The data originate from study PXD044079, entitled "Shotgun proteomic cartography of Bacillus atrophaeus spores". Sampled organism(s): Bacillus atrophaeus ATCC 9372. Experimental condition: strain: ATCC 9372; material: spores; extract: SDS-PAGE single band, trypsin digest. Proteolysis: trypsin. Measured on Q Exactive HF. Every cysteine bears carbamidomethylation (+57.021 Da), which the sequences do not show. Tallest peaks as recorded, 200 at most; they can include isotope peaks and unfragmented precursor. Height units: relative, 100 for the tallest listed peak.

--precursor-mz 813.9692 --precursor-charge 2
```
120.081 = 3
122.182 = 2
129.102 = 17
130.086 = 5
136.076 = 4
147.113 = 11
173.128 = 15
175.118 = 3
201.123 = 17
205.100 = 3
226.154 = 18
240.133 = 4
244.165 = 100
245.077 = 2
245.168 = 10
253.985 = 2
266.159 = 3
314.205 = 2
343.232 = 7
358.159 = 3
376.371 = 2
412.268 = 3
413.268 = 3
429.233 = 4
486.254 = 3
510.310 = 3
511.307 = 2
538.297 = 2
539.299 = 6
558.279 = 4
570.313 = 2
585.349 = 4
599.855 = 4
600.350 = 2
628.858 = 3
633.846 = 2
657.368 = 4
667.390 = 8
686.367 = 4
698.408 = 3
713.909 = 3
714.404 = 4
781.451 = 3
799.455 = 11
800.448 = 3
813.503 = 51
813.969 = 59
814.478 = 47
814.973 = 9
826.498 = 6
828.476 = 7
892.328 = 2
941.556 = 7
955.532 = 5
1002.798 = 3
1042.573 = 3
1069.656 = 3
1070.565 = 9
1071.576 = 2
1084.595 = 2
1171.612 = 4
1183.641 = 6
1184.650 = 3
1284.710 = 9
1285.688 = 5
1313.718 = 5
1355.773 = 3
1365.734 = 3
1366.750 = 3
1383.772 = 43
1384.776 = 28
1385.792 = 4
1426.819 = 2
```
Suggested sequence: SLLDEKLKDEIVPK
Probability: 99%
Modifications: none
Precursor error: -0.1 ppm
Backbone bonds with an ion: 11 of 13
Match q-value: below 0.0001
Stretches of unproven order: S1-L2, K8-D9
Peak annotations: 244.165: y2, 813.969: prec^2, 1383.772: b12, 1384.776: b12 13C, 226.154: y2-H2O, 129.102: y1-H2O, 201.123: b2, 173.128: a2, 147.113: y1, 799.455: b7, 245.168: y2 13C, 1284.710: b11, 343.232: y3, 941.556: y8, 828.476: y7, 1313.718: y11, 130.086: y1-NH3, 558.279: b5, 599.855: y10^2, 686.367: b6, 429.233: b4, 1171.612: b10, 657.368: y11^2, 358.159: internal-LDE, 713.909: y12^2, 486.254: internal-LDEK, 1069.656: y9, 1042.573: b9, 781.451: b7-H2O, 1355.773: a12, 1426.819: y12, 314.205: b3, 245.077: internal-DE, 633.846: b11-H2O^2